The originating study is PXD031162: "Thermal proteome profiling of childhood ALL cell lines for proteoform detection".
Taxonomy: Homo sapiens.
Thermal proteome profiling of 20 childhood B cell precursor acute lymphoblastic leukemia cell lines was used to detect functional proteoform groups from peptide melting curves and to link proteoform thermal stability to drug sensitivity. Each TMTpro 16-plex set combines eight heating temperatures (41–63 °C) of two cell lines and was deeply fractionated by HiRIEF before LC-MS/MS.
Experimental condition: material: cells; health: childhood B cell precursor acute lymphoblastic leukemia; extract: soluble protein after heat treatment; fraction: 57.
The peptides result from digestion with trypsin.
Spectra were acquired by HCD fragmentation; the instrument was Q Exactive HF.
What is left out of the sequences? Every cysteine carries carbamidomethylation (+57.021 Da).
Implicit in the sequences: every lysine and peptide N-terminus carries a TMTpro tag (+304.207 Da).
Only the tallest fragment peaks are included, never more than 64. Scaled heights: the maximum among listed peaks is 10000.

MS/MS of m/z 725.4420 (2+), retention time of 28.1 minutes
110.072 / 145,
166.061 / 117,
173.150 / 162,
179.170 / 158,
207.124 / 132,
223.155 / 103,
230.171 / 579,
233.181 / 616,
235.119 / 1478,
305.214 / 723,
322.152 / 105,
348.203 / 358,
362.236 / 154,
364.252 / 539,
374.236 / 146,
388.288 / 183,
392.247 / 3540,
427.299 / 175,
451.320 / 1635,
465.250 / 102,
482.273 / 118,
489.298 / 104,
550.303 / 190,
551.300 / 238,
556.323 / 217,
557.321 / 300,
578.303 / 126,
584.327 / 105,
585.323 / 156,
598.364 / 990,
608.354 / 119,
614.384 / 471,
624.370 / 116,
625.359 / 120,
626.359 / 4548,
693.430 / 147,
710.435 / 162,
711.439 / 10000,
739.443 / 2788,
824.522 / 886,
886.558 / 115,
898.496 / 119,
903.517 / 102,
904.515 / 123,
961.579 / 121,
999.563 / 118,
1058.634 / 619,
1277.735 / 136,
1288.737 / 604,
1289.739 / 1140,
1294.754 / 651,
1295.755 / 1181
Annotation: 451.320 (y1 +K), 614.384 (y2 +Y), 711.439 (y3 +P), 824.522 (y4 +I), 961.579 (y5 +H), 1058.634 (y6 +P), 392.247 (b1 +S), 489.298 (b2 +P), 626.359 (b3 +H), 739.443 (b4 +I), 999.563 (b6 +PY), 693.430 (y3-H2O), 608.354 (b3-H2O), 364.252 (a1), 598.364 (a3), 207.124 (PH-CO internal), 235.119 (PH internal), 348.203 (PHI internal), 110.072 (imm H), 305.214 (whole tag)
Proposed peptide: SPHIPYK
Conf.: almost certain, 99%
Modified residues: only the fixed ones | Precursor mass error: +4.0 ppm | Bonds covered: 6 of 6 | Species: Homo sapiens | Measured neutral mass: 1448.869 Da